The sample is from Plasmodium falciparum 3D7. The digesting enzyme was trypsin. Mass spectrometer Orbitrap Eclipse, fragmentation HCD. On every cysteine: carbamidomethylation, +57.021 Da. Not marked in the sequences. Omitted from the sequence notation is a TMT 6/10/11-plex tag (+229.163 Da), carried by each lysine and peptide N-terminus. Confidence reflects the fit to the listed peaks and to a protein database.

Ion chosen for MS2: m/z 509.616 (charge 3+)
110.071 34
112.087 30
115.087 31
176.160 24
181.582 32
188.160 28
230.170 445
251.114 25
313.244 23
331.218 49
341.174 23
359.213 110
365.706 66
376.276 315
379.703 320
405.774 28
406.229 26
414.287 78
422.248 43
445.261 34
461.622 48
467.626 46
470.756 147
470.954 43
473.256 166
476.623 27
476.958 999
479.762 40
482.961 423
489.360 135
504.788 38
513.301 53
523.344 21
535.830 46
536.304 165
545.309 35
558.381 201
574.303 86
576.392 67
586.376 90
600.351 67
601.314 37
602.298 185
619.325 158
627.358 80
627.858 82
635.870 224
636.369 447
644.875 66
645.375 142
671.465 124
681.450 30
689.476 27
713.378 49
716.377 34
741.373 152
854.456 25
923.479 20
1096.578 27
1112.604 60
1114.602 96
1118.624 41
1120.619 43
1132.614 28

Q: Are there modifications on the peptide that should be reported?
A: Yes, the peptide has phosphorylation on S6.

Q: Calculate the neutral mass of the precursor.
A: 1525.826 Da, obtained as 3 × (m/z − 1.00728).

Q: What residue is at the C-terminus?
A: Lysine (K)

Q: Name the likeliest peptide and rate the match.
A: ENERIS[Phospho]LK
Reliability: 0.99
Other contenders: none

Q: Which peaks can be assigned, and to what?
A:
imm. R-17: 112.087
intact tag: 230.170
a1: 331.218
b1: 359.213
y1: 376.276
b4^2: 379.703
y5-98^2: 414.287
a2: 445.261
b6-98^2: 470.756
b2: 473.256
precursor-98^3: 476.958
y2: 489.360
y7-98^2: 535.830
y3-98: 558.381
a3: 574.303
b3: 602.298
y4-98: 671.465
b4-17: 741.373
b5-17: 854.456